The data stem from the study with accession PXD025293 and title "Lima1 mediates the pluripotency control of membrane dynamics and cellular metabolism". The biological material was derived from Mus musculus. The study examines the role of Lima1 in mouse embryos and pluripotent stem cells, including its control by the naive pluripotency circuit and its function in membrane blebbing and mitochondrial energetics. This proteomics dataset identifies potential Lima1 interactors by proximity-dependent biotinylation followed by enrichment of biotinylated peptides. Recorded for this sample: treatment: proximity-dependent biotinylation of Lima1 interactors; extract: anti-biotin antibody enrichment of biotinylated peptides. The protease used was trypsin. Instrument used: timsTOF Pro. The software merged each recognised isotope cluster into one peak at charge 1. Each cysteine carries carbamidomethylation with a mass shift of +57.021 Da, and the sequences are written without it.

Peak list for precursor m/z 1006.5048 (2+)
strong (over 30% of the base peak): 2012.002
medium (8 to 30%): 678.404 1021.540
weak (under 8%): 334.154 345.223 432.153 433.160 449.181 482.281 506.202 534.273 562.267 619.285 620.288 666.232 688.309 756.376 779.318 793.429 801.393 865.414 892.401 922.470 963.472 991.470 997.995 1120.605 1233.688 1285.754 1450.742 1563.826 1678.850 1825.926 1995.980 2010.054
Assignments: 345.223: y3+; 482.281: y4+; 678.404: y6+; 793.429: y7+; 922.470: y8+; 1021.540: y9+; 1120.605: y10+; 1233.688: y11+; 1450.742: y13+; 1563.826: y14+; 1678.850: y15+; 1825.926: y16+; 334.154: b2+; 449.181: b3+; 562.267: b4+; 619.285: b5+; 779.318: b6+; 892.401: b7+; 991.470: b8+; 534.273: a4+; 963.472: a8+; 997.995: parent-NH3++; 2012.002: parent+
Suggested sequence: WFDIGCLVVEDPVHGIR (0.99)
Calculated mass: 2010.9986 Da | Precursor mass error: -1.7 ppm | Measured neutral mass: 2010.995 Da